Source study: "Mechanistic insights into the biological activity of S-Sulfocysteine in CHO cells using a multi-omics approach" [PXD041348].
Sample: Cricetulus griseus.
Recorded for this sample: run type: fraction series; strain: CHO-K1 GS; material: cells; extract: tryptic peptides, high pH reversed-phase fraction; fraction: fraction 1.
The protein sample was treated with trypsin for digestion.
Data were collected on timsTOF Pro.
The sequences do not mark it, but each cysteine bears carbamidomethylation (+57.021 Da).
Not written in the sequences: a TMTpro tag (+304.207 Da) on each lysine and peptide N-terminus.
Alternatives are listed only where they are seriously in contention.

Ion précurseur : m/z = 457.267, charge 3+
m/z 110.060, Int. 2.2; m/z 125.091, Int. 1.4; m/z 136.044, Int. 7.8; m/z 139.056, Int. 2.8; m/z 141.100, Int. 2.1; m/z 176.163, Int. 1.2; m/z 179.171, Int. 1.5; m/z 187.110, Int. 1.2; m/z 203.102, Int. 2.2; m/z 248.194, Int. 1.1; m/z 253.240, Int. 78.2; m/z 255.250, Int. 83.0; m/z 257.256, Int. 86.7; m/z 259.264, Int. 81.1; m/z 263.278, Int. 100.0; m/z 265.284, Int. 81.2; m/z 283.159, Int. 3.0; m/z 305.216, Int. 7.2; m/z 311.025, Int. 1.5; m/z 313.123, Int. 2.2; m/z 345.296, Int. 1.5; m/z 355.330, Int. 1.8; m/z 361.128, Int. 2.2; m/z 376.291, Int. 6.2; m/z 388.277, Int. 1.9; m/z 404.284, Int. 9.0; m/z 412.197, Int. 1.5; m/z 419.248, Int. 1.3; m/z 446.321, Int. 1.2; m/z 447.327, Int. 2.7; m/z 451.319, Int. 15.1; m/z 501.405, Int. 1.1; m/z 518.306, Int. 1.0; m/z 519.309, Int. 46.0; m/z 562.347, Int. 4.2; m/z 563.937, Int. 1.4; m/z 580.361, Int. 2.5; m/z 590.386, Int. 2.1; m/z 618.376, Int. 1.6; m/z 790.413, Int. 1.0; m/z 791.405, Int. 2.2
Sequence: VDVGDEK
Confidence in the match: highly likely
Modified residues: only the fixed ones; Formula: C47[13C]14H102N10[15N]4O20; Calculated mass: 1368.7746 Da; Cleavages seen: 5 of 6; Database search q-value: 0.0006; Taxon: Cricetulus griseus; Neutral mass: 1368.779 Da
What each peak is: 305.22 is intact tag, 376.29 is a1, 404.28 is b1, 451.32 is y1, 519.31 is b2, 562.35 is y2-H2O, 580.36 is y2, 590.39 is a3, 618.38 is b3